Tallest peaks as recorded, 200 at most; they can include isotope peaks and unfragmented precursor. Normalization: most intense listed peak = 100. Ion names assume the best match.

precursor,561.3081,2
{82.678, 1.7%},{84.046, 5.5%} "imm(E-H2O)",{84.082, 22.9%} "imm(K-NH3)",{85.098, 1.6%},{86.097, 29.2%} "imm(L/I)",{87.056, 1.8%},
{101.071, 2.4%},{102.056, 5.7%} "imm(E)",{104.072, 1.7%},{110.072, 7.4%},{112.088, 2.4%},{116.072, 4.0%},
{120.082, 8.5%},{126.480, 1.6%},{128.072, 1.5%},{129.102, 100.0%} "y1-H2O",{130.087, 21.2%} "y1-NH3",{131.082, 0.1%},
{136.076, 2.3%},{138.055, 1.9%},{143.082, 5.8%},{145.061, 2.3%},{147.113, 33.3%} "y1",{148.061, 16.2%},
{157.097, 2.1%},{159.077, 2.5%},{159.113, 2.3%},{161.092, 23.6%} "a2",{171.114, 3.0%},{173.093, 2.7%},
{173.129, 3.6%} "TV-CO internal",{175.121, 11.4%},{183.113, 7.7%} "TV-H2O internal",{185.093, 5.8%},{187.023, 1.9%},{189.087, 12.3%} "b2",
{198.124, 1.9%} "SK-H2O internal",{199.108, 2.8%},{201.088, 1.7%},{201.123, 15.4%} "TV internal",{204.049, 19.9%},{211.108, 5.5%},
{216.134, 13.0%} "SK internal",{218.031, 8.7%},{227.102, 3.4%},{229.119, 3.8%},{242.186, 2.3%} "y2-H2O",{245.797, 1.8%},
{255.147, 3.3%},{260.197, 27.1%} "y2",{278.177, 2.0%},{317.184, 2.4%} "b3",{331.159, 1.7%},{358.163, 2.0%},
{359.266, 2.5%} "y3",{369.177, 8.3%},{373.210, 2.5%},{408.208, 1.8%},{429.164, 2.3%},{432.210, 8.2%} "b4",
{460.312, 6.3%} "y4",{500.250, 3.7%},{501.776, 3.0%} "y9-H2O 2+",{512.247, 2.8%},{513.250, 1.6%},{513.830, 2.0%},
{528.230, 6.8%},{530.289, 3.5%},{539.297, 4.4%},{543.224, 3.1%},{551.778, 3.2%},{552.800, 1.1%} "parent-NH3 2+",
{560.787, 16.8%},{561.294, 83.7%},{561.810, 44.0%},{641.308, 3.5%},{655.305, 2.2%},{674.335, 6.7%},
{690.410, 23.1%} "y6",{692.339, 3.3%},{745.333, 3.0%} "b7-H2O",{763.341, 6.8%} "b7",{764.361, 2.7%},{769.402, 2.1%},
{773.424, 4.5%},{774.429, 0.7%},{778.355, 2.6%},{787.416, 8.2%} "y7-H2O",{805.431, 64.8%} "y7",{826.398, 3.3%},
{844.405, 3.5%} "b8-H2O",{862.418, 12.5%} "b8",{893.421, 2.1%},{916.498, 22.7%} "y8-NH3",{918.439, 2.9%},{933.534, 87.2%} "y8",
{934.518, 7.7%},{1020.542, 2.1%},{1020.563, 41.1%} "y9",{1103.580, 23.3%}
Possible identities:
1) TSKDTETVLK - confident
Molecular formula: C47H84N12O19; Calculated monoisotopic mass: 1120.5976 Da; Precursor error: +3.6 ppm; Matched intensity: 60%; From protein: ADP-ribosylation factor GTPase-activating protein 3 (ARFGAP3, Q9NP61); Species: Homo sapiens

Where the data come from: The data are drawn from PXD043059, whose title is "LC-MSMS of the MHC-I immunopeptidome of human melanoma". Organism(s): Homo sapiens. Sample details: extract: MHC class I immunoprecipitated peptides. The peptides were measured without protease digestion. Which instrument? orbitrap.